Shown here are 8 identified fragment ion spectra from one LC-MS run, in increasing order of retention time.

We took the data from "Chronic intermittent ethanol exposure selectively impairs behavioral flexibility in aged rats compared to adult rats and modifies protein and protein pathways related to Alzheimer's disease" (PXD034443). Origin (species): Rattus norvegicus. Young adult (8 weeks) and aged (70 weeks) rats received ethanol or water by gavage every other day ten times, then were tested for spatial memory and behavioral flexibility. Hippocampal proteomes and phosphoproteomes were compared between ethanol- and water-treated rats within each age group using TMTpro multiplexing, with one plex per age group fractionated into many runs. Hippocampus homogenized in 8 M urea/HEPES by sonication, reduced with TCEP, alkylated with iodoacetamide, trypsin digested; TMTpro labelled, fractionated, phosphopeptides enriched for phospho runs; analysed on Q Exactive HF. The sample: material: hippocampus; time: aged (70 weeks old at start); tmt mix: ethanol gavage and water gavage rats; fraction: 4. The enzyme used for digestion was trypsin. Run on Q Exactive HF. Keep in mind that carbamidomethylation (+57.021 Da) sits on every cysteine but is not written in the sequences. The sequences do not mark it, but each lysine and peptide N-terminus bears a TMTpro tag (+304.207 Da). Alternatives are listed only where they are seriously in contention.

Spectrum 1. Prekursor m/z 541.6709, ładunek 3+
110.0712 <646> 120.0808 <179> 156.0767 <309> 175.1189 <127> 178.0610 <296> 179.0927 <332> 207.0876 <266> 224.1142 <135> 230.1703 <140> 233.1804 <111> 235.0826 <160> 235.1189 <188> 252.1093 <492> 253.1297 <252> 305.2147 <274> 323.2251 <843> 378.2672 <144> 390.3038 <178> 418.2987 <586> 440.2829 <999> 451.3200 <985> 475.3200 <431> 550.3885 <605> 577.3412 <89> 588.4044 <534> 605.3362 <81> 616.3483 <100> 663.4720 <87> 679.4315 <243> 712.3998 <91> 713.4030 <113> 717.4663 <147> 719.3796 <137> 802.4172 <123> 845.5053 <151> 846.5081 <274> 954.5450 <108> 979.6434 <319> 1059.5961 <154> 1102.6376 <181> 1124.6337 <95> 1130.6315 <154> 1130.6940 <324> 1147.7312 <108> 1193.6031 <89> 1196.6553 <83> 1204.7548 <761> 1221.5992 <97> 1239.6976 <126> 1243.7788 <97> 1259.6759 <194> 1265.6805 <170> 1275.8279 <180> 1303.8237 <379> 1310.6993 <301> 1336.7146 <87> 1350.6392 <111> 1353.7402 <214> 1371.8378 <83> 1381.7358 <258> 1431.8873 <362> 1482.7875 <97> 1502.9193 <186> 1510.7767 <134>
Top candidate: IGLQEVEVK
P(correct): 0.99
PTMs: only the fixed ones
Molecular formula: C61[13C]14H129N13[15N]4O21
Backbone bonds with an ion: 7 of 8
From protein: Complement C3 (C3, P01026)
Precursor neutral mass: 1621.991 Da
Identified fragments:
110.0712 <646>(?) 120.0808 <179>(?) 156.0767 <309>(?) 175.1189 <127>(?) 178.0610 <296>(?) 179.0927 <332>(?) 207.0876 <266>(?) 224.1142 <135>(?) 230.1703 <140>(?) 233.1804 <111>(?) 235.0826 <160>(?) 235.1189 <188>(?) 252.1093 <492>(?) 253.1297 <252>(?) 305.2147 <274>(intact tag) 323.2251 <843>(?) 378.2672 <144>(?) 390.3038 <178>(a1) 418.2987 <586>(b1) 440.2829 <999>(?) 451.3200 <985>(y1) 475.3200 <431>(b2) 550.3885 <605>(y2) 577.3412 <89>(?) 588.4044 <534>(b3) 605.3362 <81>(?) 616.3483 <100>(?) 663.4720 <87>(?) 679.4315 <243>(y3) 712.3998 <91>(?) 713.4030 <113>(?) 717.4663 <147>(?) 719.3796 <137>(?) 802.4172 <123>(?) 845.5053 <151>(b5) 846.5081 <274>(?) 954.5450 <108>(?) 979.6434 <319>(?) 1059.5961 <154>(?) 1102.6376 <181>(?) 1124.6337 <95>(?) 1130.6315 <154>(?) 1130.6940 <324>(?) 1147.7312 <108>(?) 1193.6031 <89>(?) 1196.6553 <83>(?) 1204.7548 <761>(?) 1221.5992 <97>(?) 1239.6976 <126>(?) 1243.7788 <97>(?) 1259.6759 <194>(?) 1265.6805 <170>(?) 1275.8279 <180>(?) 1303.8237 <379>(?) 1310.6993 <301>(?) 1336.7146 <87>(?) 1350.6392 <111>(?) 1353.7402 <214>(?) 1371.8378 <83>(?) 1381.7358 <258>(?) 1431.8873 <362>(?) 1482.7875 <97>(?) 1502.9193 <186>(?) 1510.7767 <134>(?)

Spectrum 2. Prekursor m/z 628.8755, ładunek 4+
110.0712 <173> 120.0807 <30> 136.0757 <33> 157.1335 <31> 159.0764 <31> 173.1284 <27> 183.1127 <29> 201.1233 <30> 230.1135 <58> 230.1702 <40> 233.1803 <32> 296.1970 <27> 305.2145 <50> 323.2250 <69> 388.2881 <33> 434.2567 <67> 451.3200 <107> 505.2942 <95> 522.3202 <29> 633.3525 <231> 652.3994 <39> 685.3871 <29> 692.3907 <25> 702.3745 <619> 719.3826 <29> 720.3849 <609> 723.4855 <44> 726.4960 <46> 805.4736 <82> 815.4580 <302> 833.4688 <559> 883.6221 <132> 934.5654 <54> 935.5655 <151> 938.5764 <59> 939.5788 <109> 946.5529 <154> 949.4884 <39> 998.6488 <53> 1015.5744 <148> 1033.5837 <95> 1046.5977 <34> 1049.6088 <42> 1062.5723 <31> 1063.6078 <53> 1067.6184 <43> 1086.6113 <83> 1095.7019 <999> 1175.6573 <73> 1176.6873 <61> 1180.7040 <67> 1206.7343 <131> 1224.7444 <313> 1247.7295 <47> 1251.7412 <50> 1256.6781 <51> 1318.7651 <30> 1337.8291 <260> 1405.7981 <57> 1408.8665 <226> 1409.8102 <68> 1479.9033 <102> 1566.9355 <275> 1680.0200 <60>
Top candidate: EAQSLISAAIEPDKK
P(correct): 0.99
PTMs: only the fixed ones
Molecular formula: C93[13C]21H193N21[15N]6O34
Backbone bonds with an ion: 14 of 14
From protein: Serine and arginine rich splicing factor 11 (Srsf11, A0ABK0LAC0)
Precursor neutral mass: 2511.473 Da
Identified fragments:
110.0712 <173>(?) 120.0807 <30>(?) 136.0757 <33>(?) 157.1335 <31>(?) 159.0764 <31>(int SA) 173.1284 <27>(int SL-CO) 183.1127 <29>(int SL-H2O) 201.1233 <30>(int SL) 230.1135 <58>(int SAA) 230.1702 <40>(?) 233.1803 <32>(?) 296.1970 <27>(?) 305.2145 <50>(intact tag) 323.2250 <69>(?) 388.2881 <33>(?) 434.2567 <67>(b1) 451.3200 <107>(y1) 505.2942 <95>(b2) 522.3202 <29>(?) 633.3525 <231>(b3) 652.3994 <39>(?) 685.3871 <29>(?) 692.3907 <25>(a4) 702.3745 <619>(b4-H2O) 719.3826 <29>(?) 720.3849 <609>(b4) 723.4855 <44>(?) 726.4960 <46>(?) 805.4736 <82>(a5) 815.4580 <302>(b5-H2O) 833.4688 <559>(b5) 883.6221 <132>(y2) 934.5654 <54>(?) 935.5655 <151>(?) 938.5764 <59>(?) 939.5788 <109>(?) 946.5529 <154>(b6) 949.4884 <39>(?) 998.6488 <53>(y3) 1015.5744 <148>(b7-H2O) 1033.5837 <95>(b7) 1046.5977 <34>(?) 1049.6088 <42>(?) 1062.5723 <31>(?) 1063.6078 <53>(?) 1067.6184 <43>(?) 1086.6113 <83>(b8-H2O) 1095.7019 <999>(y4) 1175.6573 <73>(b9) 1176.6873 <61>(?) 1180.7040 <67>(?) 1206.7343 <131>(y5-H2O) 1224.7444 <313>(y5) 1247.7295 <47>(?) 1251.7412 <50>(?) 1256.6781 <51>(?) 1318.7651 <30>(?) 1337.8291 <260>(y6) 1405.7981 <57>(?) 1408.8665 <226>(y7) 1409.8102 <68>(?) 1479.9033 <102>(y8) 1566.9355 <275>(y9) 1680.0200 <60>(y10)

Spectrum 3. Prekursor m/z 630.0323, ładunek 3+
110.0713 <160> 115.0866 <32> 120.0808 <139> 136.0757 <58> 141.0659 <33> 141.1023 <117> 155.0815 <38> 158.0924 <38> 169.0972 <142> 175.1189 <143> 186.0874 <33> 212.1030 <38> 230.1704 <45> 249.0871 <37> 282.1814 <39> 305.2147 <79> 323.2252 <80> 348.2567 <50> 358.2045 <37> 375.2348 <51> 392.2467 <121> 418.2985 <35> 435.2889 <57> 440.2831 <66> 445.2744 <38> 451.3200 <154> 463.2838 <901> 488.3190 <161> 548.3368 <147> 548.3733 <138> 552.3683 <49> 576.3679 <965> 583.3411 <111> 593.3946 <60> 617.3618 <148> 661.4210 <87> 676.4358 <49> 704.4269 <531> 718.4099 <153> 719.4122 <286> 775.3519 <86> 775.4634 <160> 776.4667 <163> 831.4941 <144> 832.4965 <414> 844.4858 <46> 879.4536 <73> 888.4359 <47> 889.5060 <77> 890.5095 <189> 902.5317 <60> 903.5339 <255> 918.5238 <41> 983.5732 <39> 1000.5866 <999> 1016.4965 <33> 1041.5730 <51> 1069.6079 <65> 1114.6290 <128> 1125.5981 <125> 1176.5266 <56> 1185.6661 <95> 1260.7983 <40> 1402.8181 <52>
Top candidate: SAIQANPALTELSLR
P(correct): 0.99
PTMs: only the fixed ones
Molecular formula: C76[13C]7H143N21[15N]2O26
Backbone bonds with an ion: 13 of 14
From protein: Ribonuclease inhibitor (Rnh1, P29315)
Precursor neutral mass: 1887.075 Da
Identified fragments:
110.0713 <160>(?) 115.0866 <32>(?) 120.0808 <139>(?) 136.0757 <58>(?) 141.0659 <33>(?) 141.1023 <117>(int PA-CO) 155.0815 <38>(?) 158.0924 <38>(y1-NH3) 169.0972 <142>(int PA) 175.1189 <143>(y1) 186.0874 <33>(int AN) 212.1030 <38>(int NP) 230.1704 <45>(?) 249.0871 <37>(?) 282.1814 <39>(int PAL) 305.2147 <79>(intact tag) 323.2252 <80>(?) 348.2567 <50>(?) 358.2045 <37>(y3-NH3) 375.2348 <51>(y3) 392.2467 <121>(b1) 418.2985 <35>(?) 435.2889 <57>(a2) 440.2831 <66>(?) 445.2744 <38>(b2-H2O) 451.3200 <154>(?) 463.2838 <901>(b2) 488.3190 <161>(y4) 548.3368 <147>(?) 548.3733 <138>(a3) 552.3683 <49>(?) 576.3679 <965>(b3) 583.3411 <111>(?) 593.3946 <60>(?) 617.3618 <148>(y5) 661.4210 <87>(?) 676.4358 <49>(a4) 704.4269 <531>(b4) 718.4099 <153>(y6) 719.4122 <286>(?) 775.3519 <86>(?) 775.4634 <160>(b5) 776.4667 <163>(?) 831.4941 <144>(y7) 832.4965 <414>(?) 844.4858 <46>(?) 879.4536 <73>(?) 888.4359 <47>(?) 889.5060 <77>(b6) 890.5095 <189>(?) 902.5317 <60>(y8) 903.5339 <255>(?) 918.5238 <41>(?) 983.5732 <39>(?) 1000.5866 <999>(?) 1016.4965 <33>(?) 1041.5730 <51>(?) 1069.6079 <65>(?) 1114.6290 <128>(?) 1125.5981 <125>(?) 1176.5266 <56>(?) 1185.6661 <95>(?) 1260.7983 <40>(?) 1402.8181 <52>(?)

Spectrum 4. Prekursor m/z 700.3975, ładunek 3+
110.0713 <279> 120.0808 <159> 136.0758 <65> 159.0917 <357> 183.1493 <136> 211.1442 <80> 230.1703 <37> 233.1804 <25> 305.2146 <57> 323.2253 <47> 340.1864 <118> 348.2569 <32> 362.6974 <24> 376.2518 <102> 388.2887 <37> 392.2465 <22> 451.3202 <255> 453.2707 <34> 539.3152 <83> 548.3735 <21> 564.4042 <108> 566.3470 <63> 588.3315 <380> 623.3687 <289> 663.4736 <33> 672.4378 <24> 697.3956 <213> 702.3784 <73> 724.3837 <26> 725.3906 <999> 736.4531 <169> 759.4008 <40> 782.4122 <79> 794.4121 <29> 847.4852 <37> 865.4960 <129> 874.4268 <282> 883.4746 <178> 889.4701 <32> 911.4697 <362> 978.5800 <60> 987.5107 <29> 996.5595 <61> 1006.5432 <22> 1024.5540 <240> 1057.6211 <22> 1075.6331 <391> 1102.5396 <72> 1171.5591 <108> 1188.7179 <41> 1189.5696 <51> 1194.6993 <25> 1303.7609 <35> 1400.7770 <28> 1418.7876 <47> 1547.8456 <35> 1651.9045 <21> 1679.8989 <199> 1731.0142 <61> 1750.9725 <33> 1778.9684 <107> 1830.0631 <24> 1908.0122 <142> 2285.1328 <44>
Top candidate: APDHWLPLEIGDK
P(correct): 0.99
PTMs: only the fixed ones
Molecular formula: C85[13C]14H153N19[15N]4O26
Backbone bonds with an ion: 11 of 12
From protein: Lipoyl amidotransferase LIPT1, mitochondrial (Lipt1, A0A8I5ZRJ8)
Precursor neutral mass: 2098.171 Da
Identified fragments:
110.0713 <279>(H immonium) 120.0808 <159>(?) 136.0758 <65>(?) 159.0917 <357>(W immonium) 183.1493 <136>(int LP-CO) 211.1442 <80>(int LP) 230.1703 <37>(?) 233.1804 <25>(?) 305.2146 <57>(intact tag) 323.2253 <47>(?) 340.1864 <118>(int PLE) 348.2569 <32>(a1) 362.6974 <24>(?) 376.2518 <102>(b1) 388.2887 <37>(?) 392.2465 <22>(?) 451.3202 <255>(y1) 453.2707 <34>(int LPLE) 539.3152 <83>(?) 548.3735 <21>(?) 564.4042 <108>(?) 566.3470 <63>(y2) 588.3315 <380>(b3) 623.3687 <289>(y3) 663.4736 <33>(?) 672.4378 <24>(?) 697.3956 <213>(a4) 702.3784 <73>(?) 724.3837 <26>(?) 725.3906 <999>(b4) 736.4531 <169>(y4) 759.4008 <40>(?) 782.4122 <79>(?) 794.4121 <29>(?) 847.4852 <37>(y5-H2O) 865.4960 <129>(y5) 874.4268 <282>(?) 883.4746 <178>(a5) 889.4701 <32>(?) 911.4697 <362>(b5) 978.5800 <60>(y6) 987.5107 <29>(?) 996.5595 <61>(a6) 1006.5432 <22>(b6-H2O) 1024.5540 <240>(b6) 1057.6211 <22>(y7-H2O) 1075.6331 <391>(y7) 1102.5396 <72>(?) 1171.5591 <108>(?) 1188.7179 <41>(y8) 1189.5696 <51>(?) 1194.6993 <25>(?) 1303.7609 <35>(?) 1400.7770 <28>(?) 1418.7876 <47>(?) 1547.8456 <35>(?) 1651.9045 <21>(?) 1679.8989 <199>(?) 1731.0142 <61>(?) 1750.9725 <33>(?) 1778.9684 <107>(?) 1830.0631 <24>(?) 1908.0122 <142>(?) 2285.1328 <44>(?)

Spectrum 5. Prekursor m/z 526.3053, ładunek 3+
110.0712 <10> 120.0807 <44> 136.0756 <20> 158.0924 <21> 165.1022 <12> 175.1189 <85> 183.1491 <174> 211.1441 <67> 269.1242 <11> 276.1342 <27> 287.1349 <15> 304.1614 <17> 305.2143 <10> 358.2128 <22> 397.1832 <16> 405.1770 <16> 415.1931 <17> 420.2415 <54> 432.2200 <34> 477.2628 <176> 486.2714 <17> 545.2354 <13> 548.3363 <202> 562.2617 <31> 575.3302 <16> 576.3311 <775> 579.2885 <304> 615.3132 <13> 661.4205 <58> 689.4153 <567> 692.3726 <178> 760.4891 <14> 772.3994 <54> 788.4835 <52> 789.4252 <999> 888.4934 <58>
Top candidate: DGVIVPIFQER
P(correct): 0.99
PTMs: only the fixed ones
Molecular formula: C66[13C]7H118N16[15N]2O20
Backbone bonds with an ion: 10 of 10
From protein: Tissue alpha-L-fucosidase (Fuca1, P17164)
Precursor neutral mass: 1575.894 Da
Identified fragments:
110.0712 <10>(?) 120.0807 <44>(F immonium) 136.0756 <20>(?) 158.0924 <21>(y1-NH3) 165.1022 <12>(?) 175.1189 <85>(y1) 183.1491 <174>(int PI-CO) 211.1441 <67>(int PI) 269.1242 <11>(?) 276.1342 <27>(int FQ) 287.1349 <15>(y2-NH3) 304.1614 <17>(y2) 305.2143 <10>(intact tag) 358.2128 <22>(int PIF) 397.1832 <16>(?) 405.1770 <16>(int FQE) 415.1931 <17>(y3-NH3) 420.2415 <54>(b1) 432.2200 <34>(y3) 477.2628 <176>(b2) 486.2714 <17>(int PIFQ) 545.2354 <13>(?) 548.3363 <202>(a3) 562.2617 <31>(y4-NH3) 575.3302 <16>(?) 576.3311 <775>(b3) 579.2885 <304>(y4) 615.3132 <13>(int PIFQE) 661.4205 <58>(a4) 689.4153 <567>(b4) 692.3726 <178>(y5) 760.4891 <14>(a5) 772.3994 <54>(y6-NH3) 788.4835 <52>(b5) 789.4252 <999>(y6) 888.4934 <58>(y7)

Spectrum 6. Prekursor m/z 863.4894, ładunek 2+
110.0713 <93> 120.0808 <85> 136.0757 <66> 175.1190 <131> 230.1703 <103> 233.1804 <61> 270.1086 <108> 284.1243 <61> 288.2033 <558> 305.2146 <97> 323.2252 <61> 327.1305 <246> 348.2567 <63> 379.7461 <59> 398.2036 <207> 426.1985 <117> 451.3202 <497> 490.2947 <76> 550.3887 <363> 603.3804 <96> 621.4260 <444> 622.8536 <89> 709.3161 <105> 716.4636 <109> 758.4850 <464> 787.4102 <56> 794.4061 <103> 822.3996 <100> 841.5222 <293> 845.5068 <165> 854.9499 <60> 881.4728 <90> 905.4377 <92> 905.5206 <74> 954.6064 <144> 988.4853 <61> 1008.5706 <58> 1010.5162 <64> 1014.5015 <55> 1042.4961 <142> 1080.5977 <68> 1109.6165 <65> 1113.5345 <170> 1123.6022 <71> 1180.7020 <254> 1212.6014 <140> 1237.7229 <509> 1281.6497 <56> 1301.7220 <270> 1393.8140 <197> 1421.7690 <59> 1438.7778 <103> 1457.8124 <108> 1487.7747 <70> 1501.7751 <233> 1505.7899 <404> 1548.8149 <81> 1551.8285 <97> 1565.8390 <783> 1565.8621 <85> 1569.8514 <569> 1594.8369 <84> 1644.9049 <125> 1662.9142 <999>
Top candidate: GQLLEYTLTDLR
P(correct): 0.99
PTMs: only the fixed ones
Molecular formula: C71[13C]7H129N17[15N]2O24
Backbone bonds with an ion: 8 of 11
Precursor neutral mass: 1724.964 Da
Identified fragments:
110.0713 <93>(?) 120.0808 <85>(?) 136.0757 <66>(Y immonium) 175.1190 <131>(y1) 230.1703 <103>(?) 233.1804 <61>(?) 270.1086 <108>(?) 284.1243 <61>(?) 288.2033 <558>(y2) 305.2146 <97>(intact tag) 323.2252 <61>(?) 327.1305 <246>(?) 348.2567 <63>(?) 379.7461 <59>(?) 398.2036 <207>(?) 426.1985 <117>(?) 451.3202 <497>(?) 490.2947 <76>(b2) 550.3887 <363>(?) 603.3804 <96>(b3) 621.4260 <444>(?) 622.8536 <89>(?) 709.3161 <105>(?) 716.4636 <109>(b4) 758.4850 <464>(?) 787.4102 <56>(?) 794.4061 <103>(?) 822.3996 <100>(?) 841.5222 <293>(?) 845.5068 <165>(b5) 854.9499 <60>(?) 881.4728 <90>(y7) 905.4377 <92>(?) 905.5206 <74>(?) 954.6064 <144>(?) 988.4853 <61>(?) 1008.5706 <58>(b6) 1010.5162 <64>(y8) 1014.5015 <55>(?) 1042.4961 <142>(?) 1080.5977 <68>(?) 1109.6165 <65>(b7) 1113.5345 <170>(?) 1123.6022 <71>(y9) 1180.7020 <254>(?) 1212.6014 <140>(?) 1237.7229 <509>(?) 1281.6497 <56>(?) 1301.7220 <270>(?) 1393.8140 <197>(?) 1421.7690 <59>(?) 1438.7778 <103>(b10) 1457.8124 <108>(?) 1487.7747 <70>(?) 1501.7751 <233>(?) 1505.7899 <404>(?) 1548.8149 <81>(?) 1551.8285 <97>(?) 1565.8390 <783>(?) 1565.8621 <85>(?) 1569.8514 <569>(?) 1594.8369 <84>(?) 1644.9049 <125>(?) 1662.9142 <999>(?)

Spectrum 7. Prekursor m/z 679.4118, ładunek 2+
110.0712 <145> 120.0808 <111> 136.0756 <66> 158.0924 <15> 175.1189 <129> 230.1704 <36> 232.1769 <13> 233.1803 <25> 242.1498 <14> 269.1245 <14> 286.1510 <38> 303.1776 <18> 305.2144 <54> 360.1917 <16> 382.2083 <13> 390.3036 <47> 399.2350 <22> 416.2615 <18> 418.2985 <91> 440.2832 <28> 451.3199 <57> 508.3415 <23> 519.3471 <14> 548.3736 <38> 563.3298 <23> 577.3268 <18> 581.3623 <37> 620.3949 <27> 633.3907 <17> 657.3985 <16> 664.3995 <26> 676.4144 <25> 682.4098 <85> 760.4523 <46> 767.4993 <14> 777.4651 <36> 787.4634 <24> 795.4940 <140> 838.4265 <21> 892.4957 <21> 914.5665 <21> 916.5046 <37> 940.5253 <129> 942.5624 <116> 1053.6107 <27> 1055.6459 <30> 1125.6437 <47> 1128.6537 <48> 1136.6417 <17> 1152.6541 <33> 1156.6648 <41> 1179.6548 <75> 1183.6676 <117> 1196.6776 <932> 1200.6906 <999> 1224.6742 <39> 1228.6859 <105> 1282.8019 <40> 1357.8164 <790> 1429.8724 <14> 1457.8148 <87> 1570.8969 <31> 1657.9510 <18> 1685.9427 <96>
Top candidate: IYTLFLQR
P(correct): 0.99
PTMs: only the fixed ones
Molecular formula: C59[13C]7H105N13[15N]2O15
Backbone bonds with an ion: 7 of 7
Precursor neutral mass: 1356.809 Da
Identified fragments:
110.0712 <145>(?) 120.0808 <111>(F immonium) 136.0756 <66>(Y immonium) 158.0924 <15>(y1-NH3) 175.1189 <129>(y1) 230.1704 <36>(?) 232.1769 <13>(?) 233.1803 <25>(?) 242.1498 <14>(?) 269.1245 <14>(?) 286.1510 <38>(y2-NH3) 303.1776 <18>(y2) 305.2144 <54>(intact tag) 360.1917 <16>(?) 382.2083 <13>(?) 390.3036 <47>(a1) 399.2350 <22>(y3-NH3) 416.2615 <18>(y3) 418.2985 <91>(b1) 440.2832 <28>(?) 451.3199 <57>(?) 508.3415 <23>(?) 519.3471 <14>(?) 548.3736 <38>(?) 563.3298 <23>(y4) 577.3268 <18>(?) 581.3623 <37>(b2) 620.3949 <27>(?) 633.3907 <17>(?) 657.3985 <16>(?) 664.3995 <26>(b3-H2O) 676.4144 <25>(y5) 682.4098 <85>(b3) 760.4523 <46>(?) 767.4993 <14>(a4) 777.4651 <36>(y6) 787.4634 <24>(?) 795.4940 <140>(b4) 838.4265 <21>(?) 892.4957 <21>(?) 914.5665 <21>(a5) 916.5046 <37>(?) 940.5253 <129>(y7) 942.5624 <116>(b5) 1053.6107 <27>(?) 1055.6459 <30>(b6) 1125.6437 <47>(?) 1128.6537 <48>(?) 1136.6417 <17>(?) 1152.6541 <33>(?) 1156.6648 <41>(?) 1179.6548 <75>(?) 1183.6676 <117>(?) 1196.6776 <932>(?) 1200.6906 <999>(?) 1224.6742 <39>(?) 1228.6859 <105>(?) 1282.8019 <40>(?) 1357.8164 <790>(parent) 1429.8724 <14>(?) 1457.8148 <87>(?) 1570.8969 <31>(?) 1657.9510 <18>(?) 1685.9427 <96>(?)

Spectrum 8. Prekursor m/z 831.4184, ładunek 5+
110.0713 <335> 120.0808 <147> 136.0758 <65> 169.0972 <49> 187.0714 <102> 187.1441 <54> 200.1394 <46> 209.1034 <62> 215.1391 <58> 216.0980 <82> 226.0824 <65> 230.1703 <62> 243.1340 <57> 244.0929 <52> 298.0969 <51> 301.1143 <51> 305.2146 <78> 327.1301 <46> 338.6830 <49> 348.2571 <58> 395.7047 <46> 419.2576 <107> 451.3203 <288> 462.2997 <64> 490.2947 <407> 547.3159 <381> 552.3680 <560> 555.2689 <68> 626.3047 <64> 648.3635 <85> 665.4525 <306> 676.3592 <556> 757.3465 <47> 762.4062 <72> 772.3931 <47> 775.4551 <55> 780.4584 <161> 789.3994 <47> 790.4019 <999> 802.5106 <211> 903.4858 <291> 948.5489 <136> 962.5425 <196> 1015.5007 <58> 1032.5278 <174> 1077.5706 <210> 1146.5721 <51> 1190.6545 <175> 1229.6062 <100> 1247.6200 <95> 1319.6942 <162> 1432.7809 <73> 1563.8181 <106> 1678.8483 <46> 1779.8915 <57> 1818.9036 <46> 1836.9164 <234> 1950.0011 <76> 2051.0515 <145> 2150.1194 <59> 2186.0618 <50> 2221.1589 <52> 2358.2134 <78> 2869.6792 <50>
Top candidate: GGAGENLENTMAAFQHAVTIGTDMLELDCHITK
P(correct): 0.99
PTMs: only the fixed ones
Molecular formula: C165[13C]14H288N44[15N]4O58S3
Backbone bonds with an ion: 27 of 32
From protein: Lysophospholipase D GDPD1 (Gdpd1, Q0VGK4)
Precursor neutral mass: 4152.056 Da
Identified fragments:
110.0713 <335>(H immonium) 120.0808 <147>(F immonium) 136.0758 <65>(?) 169.0972 <49>(?) 187.0714 <102>(int GE) 187.1441 <54>(int TI-CO) 200.1394 <46>(?) 209.1034 <62>(int HA) 215.1391 <58>(int TI) 216.0980 <82>(int NT) 226.0824 <65>(int EN-H2O) 230.1703 <62>(?) 243.1340 <57>(int LE) 244.0929 <52>(int EN) 298.0969 <51>(int CH) 301.1143 <51>(int GEN) 305.2146 <78>(intact tag) 327.1301 <46>(?) 338.6830 <49>(?) 348.2571 <58>(?) 395.7047 <46>(?) 419.2576 <107>(b2) 451.3203 <288>(y1) 462.2997 <64>(a3) 490.2947 <407>(b3) 547.3159 <381>(b4) 552.3680 <560>(y2) 555.2689 <68>(?) 626.3047 <64>(?) 648.3635 <85>(a5) 665.4525 <306>(y3) 676.3592 <556>(b5) 757.3465 <47>(?) 762.4062 <72>(a6) 772.3931 <47>(b6-H2O) 775.4551 <55>(?) 780.4584 <161>(?) 789.3994 <47>(?) 790.4019 <999>(b6) 802.5106 <211>(y4) 903.4858 <291>(b7) 948.5489 <136>(?) 962.5425 <196>(y5) 1015.5007 <58>(b8-NH3) 1032.5278 <174>(b8) 1077.5706 <210>(y6) 1146.5721 <51>(b9) 1190.6545 <175>(y7) 1229.6062 <100>(b10-H2O) 1247.6200 <95>(b10) 1319.6942 <162>(y8) 1432.7809 <73>(y9) 1563.8181 <106>(y10) 1678.8483 <46>(y11) 1779.8915 <57>(y12) 1818.9036 <46>(y13-H2O) 1836.9164 <234>(y13) 1950.0011 <76>(y14) 2051.0515 <145>(y15) 2150.1194 <59>(y16) 2186.0618 <50>(b19-H2O) 2221.1589 <52>(y17) 2358.2134 <78>(y18) 2869.6792 <50>(?)